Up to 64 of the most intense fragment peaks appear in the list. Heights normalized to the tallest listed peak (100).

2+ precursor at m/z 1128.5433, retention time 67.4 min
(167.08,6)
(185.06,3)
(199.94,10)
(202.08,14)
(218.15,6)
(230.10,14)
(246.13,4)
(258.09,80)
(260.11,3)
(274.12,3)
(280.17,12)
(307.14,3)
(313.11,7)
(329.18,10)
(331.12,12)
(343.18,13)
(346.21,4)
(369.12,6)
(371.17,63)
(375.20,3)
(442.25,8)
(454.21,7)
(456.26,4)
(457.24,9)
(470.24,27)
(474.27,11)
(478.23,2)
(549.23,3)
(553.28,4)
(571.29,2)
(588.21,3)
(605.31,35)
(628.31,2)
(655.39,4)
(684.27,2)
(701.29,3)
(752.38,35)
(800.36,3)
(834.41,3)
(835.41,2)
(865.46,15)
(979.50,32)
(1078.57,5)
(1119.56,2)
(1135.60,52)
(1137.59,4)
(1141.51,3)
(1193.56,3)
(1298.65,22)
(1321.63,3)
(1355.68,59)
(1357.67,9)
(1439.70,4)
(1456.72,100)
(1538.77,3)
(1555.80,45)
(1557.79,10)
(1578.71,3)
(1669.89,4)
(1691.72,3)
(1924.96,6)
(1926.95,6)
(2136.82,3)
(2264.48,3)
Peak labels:
218.15: y2
346.21: y3
474.27: y4
605.31: y5
752.38: y6
865.46: y7
979.50: y8
1078.57: y9
1135.60: y10
1298.65: y11
1355.68: y12
1456.72: y13
1555.80: y14
202.08: b2
331.12: b3
588.21: b5
701.29: b6
800.36: b7
329.18: y3-NH3
456.26: y4-H2O
457.24: y4-NH3
1439.70: y13-NH3
1538.77: y14-NH3
185.06: b2-NH3
313.11: b3-H2O
684.27: b6-NH3
230.10: PC[Carbamidomethyl]-CO internal
246.13: C[Carbamidomethyl]I-CO internal
258.09: PC[Carbamidomethyl] internal
260.11: MQ internal
274.12: C[Carbamidomethyl]I internal
371.17: PC[Carbamidomethyl]I internal
375.20: NLF internal
470.24: PC[Carbamidomethyl]IV internal
571.29: PC[Carbamidomethyl]IVT internal
628.31: PC[Carbamidomethyl]IVTG internal
Candidate sequences:
  NSEPC[Carbamidomethyl]IVTGYGVNLFMQQAK, 99%
Molecular formula: C98H154N26O31S2
Calculated monoisotopic mass: 2255.0715 Da
Matched intensity: 83%
Bond coverage: 16 of 19
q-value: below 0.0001

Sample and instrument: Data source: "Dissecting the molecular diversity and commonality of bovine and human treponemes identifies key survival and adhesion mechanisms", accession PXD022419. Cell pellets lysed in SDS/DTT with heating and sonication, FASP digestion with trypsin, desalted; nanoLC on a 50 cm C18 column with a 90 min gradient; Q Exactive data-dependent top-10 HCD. Sample details: organism: Treponema phagedenis; material: cell pellet. The digest was prepared with trypsin. Recorded on Q Exactive.